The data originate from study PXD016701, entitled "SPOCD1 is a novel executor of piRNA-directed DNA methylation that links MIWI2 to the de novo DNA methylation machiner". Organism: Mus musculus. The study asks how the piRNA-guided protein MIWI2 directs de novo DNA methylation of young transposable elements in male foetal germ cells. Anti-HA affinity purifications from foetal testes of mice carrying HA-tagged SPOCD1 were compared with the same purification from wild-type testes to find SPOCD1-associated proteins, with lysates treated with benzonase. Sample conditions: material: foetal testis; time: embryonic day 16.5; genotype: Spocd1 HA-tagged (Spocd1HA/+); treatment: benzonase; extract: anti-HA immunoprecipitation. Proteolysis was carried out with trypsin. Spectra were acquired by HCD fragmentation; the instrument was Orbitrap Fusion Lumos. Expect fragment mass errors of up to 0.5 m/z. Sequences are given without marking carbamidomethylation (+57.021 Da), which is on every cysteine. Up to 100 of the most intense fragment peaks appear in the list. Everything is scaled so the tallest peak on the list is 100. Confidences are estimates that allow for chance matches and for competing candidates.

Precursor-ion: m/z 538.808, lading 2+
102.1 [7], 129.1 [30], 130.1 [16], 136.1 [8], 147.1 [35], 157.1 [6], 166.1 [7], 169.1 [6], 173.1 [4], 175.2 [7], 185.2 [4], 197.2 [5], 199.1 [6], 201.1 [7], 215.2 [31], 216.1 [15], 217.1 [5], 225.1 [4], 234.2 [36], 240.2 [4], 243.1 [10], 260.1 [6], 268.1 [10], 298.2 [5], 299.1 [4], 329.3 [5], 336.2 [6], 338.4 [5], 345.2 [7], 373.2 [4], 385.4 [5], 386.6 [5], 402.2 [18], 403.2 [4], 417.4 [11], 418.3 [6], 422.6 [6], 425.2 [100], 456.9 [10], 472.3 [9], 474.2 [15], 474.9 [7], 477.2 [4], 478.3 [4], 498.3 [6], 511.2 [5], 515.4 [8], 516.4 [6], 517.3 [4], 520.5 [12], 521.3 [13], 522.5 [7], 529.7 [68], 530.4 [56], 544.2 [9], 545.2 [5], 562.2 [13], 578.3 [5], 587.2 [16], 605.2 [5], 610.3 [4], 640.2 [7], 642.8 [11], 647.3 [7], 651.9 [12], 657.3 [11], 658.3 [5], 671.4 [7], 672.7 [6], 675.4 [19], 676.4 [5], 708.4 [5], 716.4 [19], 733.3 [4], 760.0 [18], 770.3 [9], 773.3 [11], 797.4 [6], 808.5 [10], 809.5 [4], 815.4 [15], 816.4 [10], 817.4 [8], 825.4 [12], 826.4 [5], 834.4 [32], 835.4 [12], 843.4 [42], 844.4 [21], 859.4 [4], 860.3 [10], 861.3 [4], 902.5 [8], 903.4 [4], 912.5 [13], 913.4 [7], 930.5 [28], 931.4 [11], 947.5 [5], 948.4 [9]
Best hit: ELYRLPASK
Reliability: very strong, 99%
Other contenders: none
Molecular formula: C49H81N13O14 | Calculated mass: 1075.6026 Da | Share of listed intensity explained: 46% | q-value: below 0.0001 | Species: Mus musculus | Neutral mass: 1075.601 Da | Order taken from the database: P6-A7
Explained peaks:
m/z 147.1: y1
m/z 234.2: y2
m/z 402.2: y4
m/z 515.4: y5
m/z 671.4: y6
m/z 834.4: y7
m/z 947.5: y8
m/z 474.2: y8++
m/z 243.1: b2
m/z 562.2: b4
m/z 675.4: b5
m/z 843.4: b7
m/z 930.5: b8
m/z 129.1: y1-H2O
m/z 498.3: y5-NH3
m/z 225.1: b2-H2O
m/z 544.2: b4-H2O
m/z 657.3: b5-H2O
m/z 825.4: b7-H2O
m/z 912.5: b8-H2O
m/z 102.1: a1
m/z 215.2: a2
m/z 647.3: a5
m/z 815.4: a7
m/z 902.5: a8
m/z 529.7: parent-H2O++
m/z 136.1: imm(Y)
m/z 403.2: y4 13C
m/z 676.4: b5 13C
m/z 835.4: y7 13C
m/z 844.4: b7 13C
m/z 931.4: b8 13C